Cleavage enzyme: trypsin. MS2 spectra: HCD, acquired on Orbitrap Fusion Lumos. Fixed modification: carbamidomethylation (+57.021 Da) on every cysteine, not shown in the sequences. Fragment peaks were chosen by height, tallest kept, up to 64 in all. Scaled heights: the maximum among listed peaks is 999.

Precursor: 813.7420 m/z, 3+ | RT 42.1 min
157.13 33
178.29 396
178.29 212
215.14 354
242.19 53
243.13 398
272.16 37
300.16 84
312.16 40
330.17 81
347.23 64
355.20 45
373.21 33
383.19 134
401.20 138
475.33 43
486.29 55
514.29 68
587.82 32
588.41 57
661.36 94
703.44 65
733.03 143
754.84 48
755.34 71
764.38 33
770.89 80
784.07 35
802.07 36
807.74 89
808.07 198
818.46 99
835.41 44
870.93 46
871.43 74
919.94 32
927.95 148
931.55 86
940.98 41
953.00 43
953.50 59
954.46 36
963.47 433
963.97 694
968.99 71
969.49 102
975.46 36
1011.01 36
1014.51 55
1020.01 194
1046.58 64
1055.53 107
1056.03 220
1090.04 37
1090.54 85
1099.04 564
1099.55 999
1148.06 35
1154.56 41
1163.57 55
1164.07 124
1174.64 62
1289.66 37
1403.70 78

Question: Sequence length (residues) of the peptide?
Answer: 23 amino acid residues.

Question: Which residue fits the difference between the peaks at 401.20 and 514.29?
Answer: The residue matching the gap of 113.09 is leucine or isoleucine (L/I), residue mass 113.08.

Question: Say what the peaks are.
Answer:
- 347.23: y3
- 475.33: y4
- 588.41: y5
- 703.44: y6
- 818.46: y7
- 931.55: y8
- 1046.58: y9
- 1174.64: y11
- 587.82: y11^2
- 1289.66: y12
- 1403.70: y13
- 770.89: y14^2
- 835.41: y15^2
- 870.93: y16^2
- 927.95: y17^2
- 963.47: y18^2
- 1020.01: y19^2
- 1055.53: y20^2
- 1099.04: y21^2
- 733.03: y21^3
- 1163.57: y22^2
- 243.13: b2
- 330.17: b3
- 401.20: b4
- 514.29: b5
- 754.84: b15^2
- 954.46: y18-18^2
- 1011.01: y19-18^2
- 1090.04: y21-18^2
- 1090.54: y21-17^2
- 1154.56: y22-18^2
- 312.16: b3-18
- 383.19: b4-18
- 215.14: a2
- 373.21: a4
- 486.29: a5
- 807.74: precursor-18^3
- 808.07: precursor-17^3
- 242.19: internal LK
- 272.16: internal SAI
- 300.16: internal ADI
- 755.34: b15^2 iso1
- 871.43: y16^2 iso1
- 963.97: y18^2 iso1
- 1056.03: y20^2 iso1
- 1099.55: y21^2 iso1
- 1164.07: y22^2 iso1

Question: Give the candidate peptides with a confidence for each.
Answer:
#1 LESAIANAEHNDGADIDDLKVTK, 0.99